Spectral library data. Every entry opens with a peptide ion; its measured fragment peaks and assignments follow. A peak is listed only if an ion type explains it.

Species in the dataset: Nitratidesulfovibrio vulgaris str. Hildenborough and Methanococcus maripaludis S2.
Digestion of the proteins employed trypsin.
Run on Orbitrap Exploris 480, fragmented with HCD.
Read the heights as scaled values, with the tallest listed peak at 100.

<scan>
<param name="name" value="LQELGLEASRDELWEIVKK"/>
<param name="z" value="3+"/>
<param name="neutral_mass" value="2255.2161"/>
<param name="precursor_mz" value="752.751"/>
<msms>
<pt mass="129.103" rel_int="34.72" assignment="y1-H2O"/>
<pt mass="130.087" rel_int="3.33" assignment="y1-NH3"/>
<pt mass="147.113" rel_int="8.38" assignment="y1"/>
<pt mass="159.092" rel_int="8.12" assignment="imm(W)"/>
<pt mass="214.156" rel_int="5.23" assignment="a2"/>
<pt mass="225.124" rel_int="17.83" assignment="b2-NH3"/>
<pt mass="228.172" rel_int="6.68" assignment="internal VK"/>
<pt mass="242.151" rel_int="57.21" assignment="b2"/>
<pt mass="257.198" rel_int="3.32" assignment="y2-H2O"/>
<pt mass="258.109" rel_int="7.19" assignment="internal QE"/>
<pt mass="275.209" rel_int="17.89" assignment="y2"/>
<pt mass="354.167" rel_int="6.67" assignment="b3-NH3"/>
<pt mass="371.194" rel_int="31.95" assignment="b3"/>
<pt mass="374.278" rel_int="8.48" assignment="y3"/>
<pt mass="484.282" rel_int="3.68" assignment="b4"/>
<pt mass="487.364" rel_int="5.65" assignment="y4"/>
<pt mass="616.409" rel_int="3.94" assignment="y5"/>
<pt mass="701.892" rel_int="3.12" assignment="y11++"/>
<pt mass="737.410" rel_int="8.79" assignment="y12++"/>
<pt mass="801.932" rel_int="15.09" assignment="y13++"/>
<pt mass="858.478" rel_int="7.51" assignment="y14++"/>
<pt mass="886.987" rel_int="59.10" assignment="y15++"/>
<pt mass="943.528" rel_int="42.64" assignment="y16++"/>
<pt mass="999.040" rel_int="12.90" assignment="y17-H2O++"/>
<pt mass="1008.051" rel_int="100.00" assignment="y17++"/>
<pt mass="1063.575" rel_int="18.72" assignment="y18-NH3++"/>
<pt mass="1072.089" rel_int="11.38" assignment="y18++"/>
</msms>
</scan>
How sure: very high